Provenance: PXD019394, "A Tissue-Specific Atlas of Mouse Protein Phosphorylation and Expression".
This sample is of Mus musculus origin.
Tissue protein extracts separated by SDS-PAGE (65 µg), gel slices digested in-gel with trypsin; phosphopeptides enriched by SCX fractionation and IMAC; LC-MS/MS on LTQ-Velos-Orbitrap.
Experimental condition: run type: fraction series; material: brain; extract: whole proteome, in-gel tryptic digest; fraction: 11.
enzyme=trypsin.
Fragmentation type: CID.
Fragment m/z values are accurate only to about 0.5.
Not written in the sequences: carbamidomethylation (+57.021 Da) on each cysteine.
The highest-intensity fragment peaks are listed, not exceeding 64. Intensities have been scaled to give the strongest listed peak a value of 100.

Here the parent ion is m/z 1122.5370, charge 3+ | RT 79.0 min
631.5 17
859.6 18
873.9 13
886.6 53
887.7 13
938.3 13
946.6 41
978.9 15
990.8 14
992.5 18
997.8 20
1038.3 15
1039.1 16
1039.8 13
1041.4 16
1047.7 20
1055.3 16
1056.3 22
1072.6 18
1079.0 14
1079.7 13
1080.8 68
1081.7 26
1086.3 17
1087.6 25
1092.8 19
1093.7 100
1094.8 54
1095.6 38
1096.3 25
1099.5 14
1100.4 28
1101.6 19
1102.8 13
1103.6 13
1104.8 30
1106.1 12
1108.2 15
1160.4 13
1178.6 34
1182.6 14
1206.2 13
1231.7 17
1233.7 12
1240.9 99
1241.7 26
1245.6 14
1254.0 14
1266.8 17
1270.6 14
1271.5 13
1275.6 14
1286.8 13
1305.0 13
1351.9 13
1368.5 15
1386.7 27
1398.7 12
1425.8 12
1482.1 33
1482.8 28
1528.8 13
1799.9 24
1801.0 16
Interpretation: GLEPVDFQPQAGFAADGVESGTVFSDINLQEK (confidence 90%)
Chemical formula: C149H225N37O52; Precursor error: -6.2 ppm; Share of listed intensity explained: 43%; From protein: CXXC motif containing zinc binding protein (Czib, Q8BHG2)
Fragment ions: 1093.7 -> y9; 1240.9 -> y24²⁺; 1094.8 -> y9 13C; 886.6 -> b8; 946.6 -> y8; 1482.1 -> b29²⁺; 1386.7 -> b13; 1087.6 -> b22²⁺; 1799.9 -> b18; 1092.8 -> y21²⁺; 859.6 -> y7; 631.5 -> y5; 1231.7 -> y24-H2O²⁺; 1801.0 -> b18 13C; 1368.5 -> b27²⁺; 1182.6 -> b11; 990.8 -> y19²⁺; 1305.0 -> y25²⁺; 887.7 -> b8 13C; 1528.8 -> b15